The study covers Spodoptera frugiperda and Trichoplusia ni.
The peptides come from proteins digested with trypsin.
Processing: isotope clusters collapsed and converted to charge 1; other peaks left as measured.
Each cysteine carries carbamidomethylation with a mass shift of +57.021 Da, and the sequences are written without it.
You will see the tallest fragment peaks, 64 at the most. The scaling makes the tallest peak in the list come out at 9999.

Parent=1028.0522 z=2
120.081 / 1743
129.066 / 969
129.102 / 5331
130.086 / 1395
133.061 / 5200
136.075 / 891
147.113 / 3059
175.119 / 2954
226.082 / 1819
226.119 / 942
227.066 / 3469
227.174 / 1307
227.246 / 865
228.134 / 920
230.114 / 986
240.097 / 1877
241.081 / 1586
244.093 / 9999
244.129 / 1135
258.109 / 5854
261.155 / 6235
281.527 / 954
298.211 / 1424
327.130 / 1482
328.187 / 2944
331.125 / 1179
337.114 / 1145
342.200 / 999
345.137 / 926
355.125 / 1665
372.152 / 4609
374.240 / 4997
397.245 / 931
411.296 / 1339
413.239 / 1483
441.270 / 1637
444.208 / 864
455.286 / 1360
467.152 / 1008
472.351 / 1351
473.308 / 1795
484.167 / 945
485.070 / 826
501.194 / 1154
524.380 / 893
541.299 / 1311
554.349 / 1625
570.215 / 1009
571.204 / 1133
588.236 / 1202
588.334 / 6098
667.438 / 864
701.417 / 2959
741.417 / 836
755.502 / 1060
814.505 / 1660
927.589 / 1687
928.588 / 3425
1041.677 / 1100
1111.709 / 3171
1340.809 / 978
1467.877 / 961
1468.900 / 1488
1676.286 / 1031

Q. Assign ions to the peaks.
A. 147.113 y1 | 261.155 y2 | 374.240 y3 | 473.308 y4 | 588.334 y5 | 701.417 y6 | 814.505 y7 | 927.589 y8 | 1111.709 y10 | 1467.877 y14 | 244.093 b2 | 372.152 b3 | 501.194 b4 | 129.102 y1-18 | 130.086 y1-17 | 244.129 y2-17 | 226.082 b2-18 | 227.066 b2-17 | 355.125 b3-17 | 484.167 b4-17 | 570.215 b5-18 | 571.204 b5-17 | 129.066 int. GA | 227.174 int. IL | 228.134 int. LN | 230.114 int. QE-28 | 240.097 int. QE-18 | 258.109 int. QE | 298.211 int. LAI | 328.187 int. IDV | 331.125 int. SGAD | 342.200 int. LID | 411.296 int. LAIL | 413.239 int. DLAI | 441.270 int. LIDV | 455.286 int. LLID

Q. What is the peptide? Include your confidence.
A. DQQESGADLAILLIDVLNK
Conf.: secure

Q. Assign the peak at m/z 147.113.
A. It is y1 at m/z 147.113: the last residue (K), charge 1+.

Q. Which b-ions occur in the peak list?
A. b2, b3 and b4.

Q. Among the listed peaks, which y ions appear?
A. y1, y2, y3, y4, y5, y6, y7, y8, y10 and y14.